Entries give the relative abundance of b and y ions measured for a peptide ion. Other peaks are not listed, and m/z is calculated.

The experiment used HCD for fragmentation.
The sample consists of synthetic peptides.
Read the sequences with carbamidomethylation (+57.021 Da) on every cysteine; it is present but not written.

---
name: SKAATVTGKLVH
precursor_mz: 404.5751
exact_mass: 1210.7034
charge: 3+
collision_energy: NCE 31
m_z: [156.077, 216.134, 248.666, 255.145, 277.176, 287.171, 327.700, 358.208, 368.229, 377.235, 427.758, 459.256, 463.277, 496.324, 498.795, 553.346, 558.325, 654.393, 753.462, 854.509]
ab: [100, 18, 1, 13, 5, 10, 21, 3, 12, 9, 18, 12, 11, 4, 26, 23, 6, 46, 10, 6]
assignment: ["y1", "b2", "y4++", "y2", "y5++", "b3", "y6++", "b4", "y3", "y7++", "y8++", "b5", "y9++", "y4", "y10++", "y5", "b6", "y6", "y7", "y8"]

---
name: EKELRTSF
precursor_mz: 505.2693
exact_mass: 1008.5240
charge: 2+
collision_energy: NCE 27
m_z: [166.086, 253.118, 258.145, 379.214, 387.187, 422.730, 623.351, 752.394, 757.420]
ab: [8, 6, 7, 8, 8, 6, 31, 100, 2]
assignment: ["y1", "y2", "b2", "b6++", "b3", "b7++", "y5", "y6", "b6"]

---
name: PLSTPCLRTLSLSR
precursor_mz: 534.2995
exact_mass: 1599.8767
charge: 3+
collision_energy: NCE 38
m_z: [175.119, 211.144, 262.151, 298.176, 462.267, 473.296, 553.311, 575.351, 601.837, 652.361, 676.399, 695.877, 752.419]
ab: [17, 10, 2, 3, 3, 3, 1, 3, 27, 7, 7, 100, 55]
assignment: ["y1", "b2", "y2", "b3", "y4", "y8++", "y9++", "y5", "y10++", "y11++", "y6", "y12++", "y13++"]

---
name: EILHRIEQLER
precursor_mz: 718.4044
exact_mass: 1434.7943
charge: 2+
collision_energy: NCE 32
m_z: [175.119, 243.134, 304.162, 417.246, 472.270, 493.277, 510.285, 540.799, 545.304, 566.827, 597.341, 631.349, 649.378, 653.883, 674.347, 762.462, 787.431, 891.505, 943.532, 1019.563, 1132.647, 1261.690]
ab: [100, 21, 7, 5, 3, 7, 16, 13, 36, 10, 10, 13, 13, 69, 11, 3, 33, 31, 2, 10, 8, 49]
assignment: ["y1", "b2", "y2", "y3", "y7++", "b4", "b8++", "y8++", "y4", "b9++", "y9++", "b10++", "b5", "y10++", "y5", "b6", "y6", "b7", "y7", "b8", "b9", "b10"]

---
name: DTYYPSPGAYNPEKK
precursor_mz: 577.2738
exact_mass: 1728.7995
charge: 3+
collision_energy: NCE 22
m_z: [217.082, 275.208, 380.145, 502.264, 543.209, 545.780, 594.306, 675.838, 757.370, 1003.521, 1187.605]
ab: [12, 2, 11, 14, 4, 5, 100, 48, 41, 3, 2]
assignment: ["b2", "y2", "b3", "y9++", "b4", "y10++", "y11++", "y12++", "y13++", "y9", "y11"]

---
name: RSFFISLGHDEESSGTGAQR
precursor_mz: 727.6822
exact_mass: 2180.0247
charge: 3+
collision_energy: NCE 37
m_z: [175.119, 391.209, 431.236, 523.283, 532.284, 538.277, 580.796, 589.305, 637.274, 645.317, 651.361, 676.337, 709.839, 738.393, 763.369, 822.385, 851.477, 892.412, 908.499, 1021.454, 1136.481, 1330.562]
ab: [35, 7, 11, 17, 8, 22, 54, 22, 9, 20, 30, 24, 15, 27, 53, 7, 18, 38, 100, 43, 61, 7]
assignment: ["y1", "b3", "y4", "b9++", "y5", "b4", "b10++", "y6", "y12++", "b11++", "b5", "y7", "b12++", "b6", "y8", "y16++", "b7", "y9", "b8", "y10", "y11", "y13"]

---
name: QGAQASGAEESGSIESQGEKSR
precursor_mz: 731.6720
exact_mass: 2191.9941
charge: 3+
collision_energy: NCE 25
m_z: [175.119, 186.087, 257.124, 385.183, 396.204, 460.725, 576.310, 632.810, 697.331, 761.853, 791.401, 797.371, 825.882, 869.398, 904.917, 920.443, 968.946, 1004.464, 1032.975, 1264.613]
ab: [4, 9, 22, 6, 5, 5, 5, 6, 9, 16, 9, 18, 54, 100, 80, 5, 24, 9, 10, 6]
assignment: ["y1", "b2", "b3", "b4", "y7++", "y8++", "y5", "y12++", "y13++", "y14++", "y7", "y15++", "y16++", "y17++", "y18++", "y8", "y19++", "y20++", "y21++", "y12"]

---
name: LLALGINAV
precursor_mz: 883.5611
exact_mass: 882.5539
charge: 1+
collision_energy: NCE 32
m_z: [189.123, 227.175, 298.213, 303.166, 411.297, 416.250, 468.318, 473.272, 581.402, 586.356, 657.393, 695.445, 766.482]
ab: [4, 50, 94, 23, 11, 5, 100, 4, 17, 15, 6, 8, 18]
assignment: ["y2", "b2", "b3", "y3", "b4", "y4", "b5", "y5", "b6", "y6", "y7", "b7", "b8"]